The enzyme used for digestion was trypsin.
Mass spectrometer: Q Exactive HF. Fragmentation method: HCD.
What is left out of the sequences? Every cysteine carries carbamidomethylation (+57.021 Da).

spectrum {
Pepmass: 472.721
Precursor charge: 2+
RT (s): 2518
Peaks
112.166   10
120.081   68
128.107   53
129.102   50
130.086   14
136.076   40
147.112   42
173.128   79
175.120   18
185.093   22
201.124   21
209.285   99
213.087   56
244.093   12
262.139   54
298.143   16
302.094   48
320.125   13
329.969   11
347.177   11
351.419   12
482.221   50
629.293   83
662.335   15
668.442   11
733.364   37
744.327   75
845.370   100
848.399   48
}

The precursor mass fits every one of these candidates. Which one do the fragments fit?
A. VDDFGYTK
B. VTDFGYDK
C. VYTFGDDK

VTDFGYDK, option B. Matched b and y ions per candidate: 2 for A, 7 for B and 3 for C.

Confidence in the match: 99%
Peak labels:
ion	m/z
immonium F	120.081
y1-H2O	129.102
y1-NH3	130.086
immonium Y	136.076
y1	147.112
a2	173.128
b2	201.124
y2	262.139
b3-H2O	298.143
int. DFG	320.125
y4	482.221
y5	629.293
y6	744.327
y7	845.370